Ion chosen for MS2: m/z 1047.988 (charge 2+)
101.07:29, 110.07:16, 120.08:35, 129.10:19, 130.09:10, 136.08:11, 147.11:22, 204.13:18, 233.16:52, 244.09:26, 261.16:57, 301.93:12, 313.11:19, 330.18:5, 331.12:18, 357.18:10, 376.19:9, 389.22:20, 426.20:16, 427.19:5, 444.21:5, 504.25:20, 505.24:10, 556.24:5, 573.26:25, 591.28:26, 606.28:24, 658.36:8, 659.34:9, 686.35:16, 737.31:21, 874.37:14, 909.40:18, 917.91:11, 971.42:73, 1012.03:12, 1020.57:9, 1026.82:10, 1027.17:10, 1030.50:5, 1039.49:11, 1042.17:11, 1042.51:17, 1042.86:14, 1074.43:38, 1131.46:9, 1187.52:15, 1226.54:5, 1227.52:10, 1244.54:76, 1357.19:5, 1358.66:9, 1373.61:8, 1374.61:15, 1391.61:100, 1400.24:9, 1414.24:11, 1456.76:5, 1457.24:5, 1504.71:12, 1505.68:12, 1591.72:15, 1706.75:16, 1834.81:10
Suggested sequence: FIQDSIFGLCPHMTEDNK
Match confidence: 99%
Calculated mass: 2093.9550 Da; Explained intensity: 77%; Cleavages seen: 15 of 17; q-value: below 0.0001; Precursor neutral mass: 2093.961 Da
Fragment assignments:
147.11 → y(1)
376.19 → y(3)
606.28 → y(5)
737.31 → y(6)
874.37 → y(7)
971.42 → y(8)
1074.43 → y(9)
1187.52 → y(10)
1244.54 → y(11)
1391.61 → y(12)
1504.71 → y(13)
1591.72 → y(14)
1706.75 → y(15)
261.16 → b(2)
389.22 → b(3)
504.25 → b(4)
591.28 → b(5)
1358.66 → b(12)
1834.81 → b(16)
917.91 → b(16)^2
129.10 → y(1)-H2O
130.09 → y(1)-NH3
1226.54 → y(11)-H2O
1227.52 → y(11)-NH3
1373.61 → y(12)-H2O
573.26 → b(5)-H2O
686.35 → b(6)-H2O
909.40 → b(16)-NH3^2
233.16 → a(2)
244.09 → internal QD
313.11 → internal QDS-H2O
331.12 → internal QDS
357.18 → internal IQD
444.21 → internal IQDS
101.07 → Imm-Q
110.07 → Imm-H
120.08 → Imm-F

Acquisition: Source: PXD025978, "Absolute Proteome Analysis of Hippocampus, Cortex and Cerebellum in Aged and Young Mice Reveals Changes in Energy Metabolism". Sample species: Mus musculus. Conditions of this sample: strain: C57BL/10J; extract: SDS lysate, MED FASP LysC and trypsin digest. For digestion, trypsin was used. MS/MS on Q Exactive HF, fragmentation by HCD.